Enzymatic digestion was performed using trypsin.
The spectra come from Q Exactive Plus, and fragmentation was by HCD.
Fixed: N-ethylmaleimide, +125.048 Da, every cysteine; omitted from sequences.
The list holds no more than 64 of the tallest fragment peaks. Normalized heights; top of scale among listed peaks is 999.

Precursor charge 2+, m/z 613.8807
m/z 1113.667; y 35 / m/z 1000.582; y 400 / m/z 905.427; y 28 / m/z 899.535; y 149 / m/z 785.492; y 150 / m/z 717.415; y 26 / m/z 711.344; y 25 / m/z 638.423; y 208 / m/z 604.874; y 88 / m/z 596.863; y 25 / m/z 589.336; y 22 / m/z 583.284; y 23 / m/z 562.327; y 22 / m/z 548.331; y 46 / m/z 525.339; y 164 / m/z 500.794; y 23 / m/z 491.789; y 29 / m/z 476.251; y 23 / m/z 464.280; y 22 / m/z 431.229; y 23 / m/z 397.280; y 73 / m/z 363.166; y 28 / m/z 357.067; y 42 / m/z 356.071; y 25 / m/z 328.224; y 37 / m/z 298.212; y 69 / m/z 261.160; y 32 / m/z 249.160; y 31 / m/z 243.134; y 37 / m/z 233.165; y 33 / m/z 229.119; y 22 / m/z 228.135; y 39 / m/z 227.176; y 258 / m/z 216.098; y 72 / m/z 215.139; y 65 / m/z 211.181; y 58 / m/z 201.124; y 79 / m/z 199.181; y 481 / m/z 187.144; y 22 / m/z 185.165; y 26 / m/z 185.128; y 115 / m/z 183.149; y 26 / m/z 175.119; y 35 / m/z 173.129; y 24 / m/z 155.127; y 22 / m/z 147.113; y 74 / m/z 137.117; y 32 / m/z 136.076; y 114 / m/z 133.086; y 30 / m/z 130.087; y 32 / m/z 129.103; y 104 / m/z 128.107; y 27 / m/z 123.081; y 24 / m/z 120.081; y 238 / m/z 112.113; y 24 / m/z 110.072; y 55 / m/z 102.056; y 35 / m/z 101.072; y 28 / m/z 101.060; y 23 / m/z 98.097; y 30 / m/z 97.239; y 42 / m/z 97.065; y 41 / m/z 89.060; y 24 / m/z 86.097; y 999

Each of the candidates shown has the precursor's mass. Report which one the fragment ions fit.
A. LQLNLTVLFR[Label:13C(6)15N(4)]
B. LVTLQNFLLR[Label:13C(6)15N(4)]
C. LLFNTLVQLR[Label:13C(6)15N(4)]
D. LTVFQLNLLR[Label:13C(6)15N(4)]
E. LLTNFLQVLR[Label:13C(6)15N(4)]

E. How many b and y ions match? 2 for A, 3 for B, 9 for C, 7 for D and 13 for E.

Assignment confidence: confident
Annotated peaks:
imm. L/I: 86.097
a2: 199.181
y8: 1000.582
b2: 227.176
imm. F: 120.081
y5: 638.423
y4: 525.339
y6: 785.492
y7: 899.535
y1: 185.128
precursor-H2O²⁺: 604.874
y3: 397.280
TN internal: 216.098
y2: 298.212
LT internal: 215.139
y9-H2O²⁺: 548.331
QV internal: 228.135
b3: 328.224
y9: 1113.667
FL-CO internal: 233.165
FL internal: 261.160
y8-H2O²⁺: 491.789
TNF internal: 363.166
imm. Q: 101.072
LTNF internal: 476.251
y8²⁺: 500.794
b5: 589.336
LT-CO internal: 187.144